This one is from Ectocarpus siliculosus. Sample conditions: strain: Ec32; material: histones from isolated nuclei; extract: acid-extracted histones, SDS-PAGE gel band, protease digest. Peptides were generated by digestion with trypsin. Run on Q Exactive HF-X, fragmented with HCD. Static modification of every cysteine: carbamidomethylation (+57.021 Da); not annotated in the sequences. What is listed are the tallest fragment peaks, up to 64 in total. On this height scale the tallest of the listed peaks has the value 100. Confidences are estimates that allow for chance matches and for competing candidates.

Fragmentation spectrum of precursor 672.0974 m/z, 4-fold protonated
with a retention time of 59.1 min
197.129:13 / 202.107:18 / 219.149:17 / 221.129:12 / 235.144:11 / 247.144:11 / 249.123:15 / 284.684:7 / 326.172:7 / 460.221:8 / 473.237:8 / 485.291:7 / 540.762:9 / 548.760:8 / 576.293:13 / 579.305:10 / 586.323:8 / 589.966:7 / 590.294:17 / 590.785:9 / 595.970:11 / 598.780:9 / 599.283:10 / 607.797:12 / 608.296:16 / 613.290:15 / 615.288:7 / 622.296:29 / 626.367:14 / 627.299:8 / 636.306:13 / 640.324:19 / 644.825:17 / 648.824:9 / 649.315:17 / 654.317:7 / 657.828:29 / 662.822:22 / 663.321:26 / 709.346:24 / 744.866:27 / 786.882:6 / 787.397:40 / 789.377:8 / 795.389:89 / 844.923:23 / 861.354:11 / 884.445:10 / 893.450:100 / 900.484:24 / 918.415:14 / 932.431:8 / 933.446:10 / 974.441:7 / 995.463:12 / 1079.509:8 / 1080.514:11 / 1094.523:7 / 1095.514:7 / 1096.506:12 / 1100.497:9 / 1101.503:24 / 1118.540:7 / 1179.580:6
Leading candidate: ADKPVEFLPVTAEMTATSLHSERR - 90%
Theoretical neutral mass: 2684.3592 Da | Mass error: +0.5 ppm | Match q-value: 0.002 | Source protein: 60S ribosomal protein L13 (Esi_0084_0036, D7G7K6) | Taxon: Ectocarpus siliculosus | Observed mass: 2684.360 Da | Residues whose order the peaks leave open: A1-F7, T15-R24
Fragment ions:
y10 2+ 579.305
y11 2+ +M 644.825
y12 2+ +E 709.346
y12 3+ 473.237
y13 2+ +A 744.866
y14 2+ +T 795.389
y15 2+ +V 844.923
y16 2+ +P 893.450
y16 3+ 595.970
b7 787.397
b8 +L 900.484
y11-NH3 2+ 636.306
y14-NH3 2+ 786.882
y16-H2O 2+ 884.445
b5-H2O 2+ 247.144
int(PV) 197.129
int(PVE) 326.172
int(PVEFL) 586.323